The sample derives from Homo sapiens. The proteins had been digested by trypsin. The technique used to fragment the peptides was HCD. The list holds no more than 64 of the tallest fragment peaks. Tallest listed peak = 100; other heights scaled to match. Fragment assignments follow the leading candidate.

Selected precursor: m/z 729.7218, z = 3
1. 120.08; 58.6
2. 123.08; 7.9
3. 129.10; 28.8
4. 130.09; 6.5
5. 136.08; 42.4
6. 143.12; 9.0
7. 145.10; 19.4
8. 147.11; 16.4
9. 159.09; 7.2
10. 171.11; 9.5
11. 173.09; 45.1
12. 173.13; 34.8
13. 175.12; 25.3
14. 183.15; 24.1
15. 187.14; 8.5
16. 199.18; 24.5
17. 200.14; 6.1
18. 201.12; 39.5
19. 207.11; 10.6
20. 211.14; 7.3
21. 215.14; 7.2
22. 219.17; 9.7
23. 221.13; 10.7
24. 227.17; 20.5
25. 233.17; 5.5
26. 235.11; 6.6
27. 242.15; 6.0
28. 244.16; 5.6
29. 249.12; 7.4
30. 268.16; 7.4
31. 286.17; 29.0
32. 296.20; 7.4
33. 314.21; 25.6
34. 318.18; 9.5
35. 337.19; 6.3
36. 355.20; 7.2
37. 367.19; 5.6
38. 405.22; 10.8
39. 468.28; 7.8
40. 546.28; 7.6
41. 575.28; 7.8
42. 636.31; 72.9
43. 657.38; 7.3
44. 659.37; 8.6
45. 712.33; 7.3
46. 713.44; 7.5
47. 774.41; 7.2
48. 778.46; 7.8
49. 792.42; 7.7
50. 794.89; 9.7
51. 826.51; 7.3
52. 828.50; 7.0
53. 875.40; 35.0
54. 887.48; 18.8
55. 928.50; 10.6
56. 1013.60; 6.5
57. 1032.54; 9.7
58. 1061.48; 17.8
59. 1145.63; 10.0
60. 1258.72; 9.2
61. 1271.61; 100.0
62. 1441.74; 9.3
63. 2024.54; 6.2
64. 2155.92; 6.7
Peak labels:
m/z 175.12: y1
m/z 575.28: y5
m/z 712.33: y6
m/z 875.40: y7
m/z 1061.48: y8
m/z 1271.61: y10
m/z 636.31: y10++
m/z 794.89: y13++
m/z 173.09: b2
m/z 286.17: b3
m/z 1013.60: b10
m/z 268.16: b3-H2O
m/z 468.28: b5-H2O
m/z 145.10: a2
m/z 143.12: internal GI-CO
m/z 171.11: internal GI
m/z 173.13: internal LS-CO
m/z 183.15: internal IP-CO
m/z 199.18: internal LL-CO
m/z 201.12: internal LS
m/z 211.14: internal IP
m/z 227.17: internal LL
m/z 296.20: internal LLS-H2O
m/z 314.21: internal LLS
m/z 318.18: internal LFG
m/z 120.08: imm F
m/z 136.08: imm Y
m/z 159.09: imm W
Candidates, best first:
#1 TALLSLFGIPLWYHSQ(+0.98)SPR 0.99
Modifications: deamidation on Q16 | Molecular formula: C104H155N25O27 | Calculated monoisotopic mass: 2186.1524 Da | Error: -4.0 ppm | From protein: SUN domain-containing protein 2 (SUN2, Q9UH99) | Residues: 571-589 | Observed mass: 2186.144 Da | Order not fixed by the main ion series: T1-A2, L4-L6, F7-I9, S15-P18